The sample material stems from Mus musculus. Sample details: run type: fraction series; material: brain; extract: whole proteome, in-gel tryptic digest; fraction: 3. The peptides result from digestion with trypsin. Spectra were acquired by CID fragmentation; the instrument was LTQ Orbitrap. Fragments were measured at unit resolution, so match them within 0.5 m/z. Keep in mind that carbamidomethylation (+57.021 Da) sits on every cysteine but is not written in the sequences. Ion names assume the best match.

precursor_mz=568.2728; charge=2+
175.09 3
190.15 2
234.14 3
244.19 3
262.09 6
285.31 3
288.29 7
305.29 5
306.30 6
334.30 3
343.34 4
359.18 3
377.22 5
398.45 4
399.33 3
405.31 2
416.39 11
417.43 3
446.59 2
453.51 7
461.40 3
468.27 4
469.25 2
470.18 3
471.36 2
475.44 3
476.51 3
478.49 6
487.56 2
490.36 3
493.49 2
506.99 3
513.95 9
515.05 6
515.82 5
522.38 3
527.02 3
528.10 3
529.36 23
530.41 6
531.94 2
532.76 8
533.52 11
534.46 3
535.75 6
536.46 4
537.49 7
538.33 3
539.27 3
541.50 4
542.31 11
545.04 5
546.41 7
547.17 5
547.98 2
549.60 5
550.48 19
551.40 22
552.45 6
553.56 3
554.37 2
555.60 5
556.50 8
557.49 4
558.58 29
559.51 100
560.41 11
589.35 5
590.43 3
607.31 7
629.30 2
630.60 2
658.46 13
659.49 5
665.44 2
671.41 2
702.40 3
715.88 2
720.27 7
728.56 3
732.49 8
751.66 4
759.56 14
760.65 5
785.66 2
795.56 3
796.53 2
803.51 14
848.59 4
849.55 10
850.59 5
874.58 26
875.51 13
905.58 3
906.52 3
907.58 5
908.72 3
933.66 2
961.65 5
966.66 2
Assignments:
288.29 → y2 +LR
416.39 → y3 +Q
529.36 → y4 +L
658.46 → y5 +E
759.56 → y6 +T
874.58 → y7 +D
262.09 → b2 +CT
377.22 → b3 +D
607.31 → b5 +TE
244.19 → b2-H2O
359.18 → b3-H2O
589.35 → b5-H2O
702.40 → b6-H2O
234.14 → a2
559.51 → precursor-H2O 2+
417.43 → y3 isotope
530.41 → y4 isotope
590.43 → b5-H2O isotope
659.49 → y5 isotope
760.65 → y6 isotope
875.51 → y7 isotope
Candidate sequences:
- CTDTELQLR (prob. 0.99)
Modified residues: only the fixed ones | Monoisotopic mass: 1134.5339 Da | Error: -2.5 ppm | Matched intensity: 40% | Backbone bonds with an ion: 6 of 8 | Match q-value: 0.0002 | Neutral mass: 1134.531 Da | Residues whose order the peaks leave open: C1-T2, L8-R9